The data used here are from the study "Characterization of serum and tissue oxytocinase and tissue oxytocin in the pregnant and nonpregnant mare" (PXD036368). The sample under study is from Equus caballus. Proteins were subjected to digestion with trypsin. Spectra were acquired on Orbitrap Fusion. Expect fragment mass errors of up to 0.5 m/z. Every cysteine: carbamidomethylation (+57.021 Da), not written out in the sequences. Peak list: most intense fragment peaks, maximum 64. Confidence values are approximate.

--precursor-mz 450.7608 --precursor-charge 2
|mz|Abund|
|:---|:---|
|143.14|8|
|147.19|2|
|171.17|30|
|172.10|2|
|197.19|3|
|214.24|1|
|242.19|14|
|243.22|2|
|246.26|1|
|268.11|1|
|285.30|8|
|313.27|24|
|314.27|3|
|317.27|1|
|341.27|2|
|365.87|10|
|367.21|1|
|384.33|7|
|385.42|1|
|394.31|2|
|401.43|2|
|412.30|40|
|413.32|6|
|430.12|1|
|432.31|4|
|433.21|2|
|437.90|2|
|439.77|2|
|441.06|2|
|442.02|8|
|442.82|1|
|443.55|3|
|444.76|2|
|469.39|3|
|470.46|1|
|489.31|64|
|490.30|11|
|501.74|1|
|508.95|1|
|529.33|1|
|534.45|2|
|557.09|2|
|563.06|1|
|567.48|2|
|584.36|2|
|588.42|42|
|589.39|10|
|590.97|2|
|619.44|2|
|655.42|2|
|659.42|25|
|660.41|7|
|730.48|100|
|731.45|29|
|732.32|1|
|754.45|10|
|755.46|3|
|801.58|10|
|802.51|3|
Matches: {"VAAAVGDAVK": 0.99}
Mods: none | Formula: C39H69N11O13 | Mass error: -0.6 ppm | Matched intensity: 90% | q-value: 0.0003 | Organism: Equus caballus | Neutral mass: 899.507 Da
Fragment ions: [(147.19, "y1 +K"), (432.31, "y4 +DAV"), (489.31, "y5 +G"), (588.42, "y6 +V"), (659.42, "y7 +A"), (730.48, "y8 +A"), (365.87, "y8²⁺"), (801.58, "y9 +A"), (401.43, "y9²⁺"), (171.17, "b2 +VA"), (242.19, "b3 +A"), (313.27, "b4 +A"), (412.30, "b5 +V"), (469.39, "b6 +G"), (754.45, "b9 +DAV"), (143.14, "a2"), (285.30, "a4"), (384.33, "a5"), (442.02, "parent-H2O²⁺"), (413.32, "b5 M+1"), (470.46, "b6 M+1"), (490.30, "y5 M+1"), (589.39, "y6 M+1"), (660.41, "y7 M+1"), (731.45, "y8 M+1"), (755.46, "b9 M+1"), (802.51, "y9 M+1")]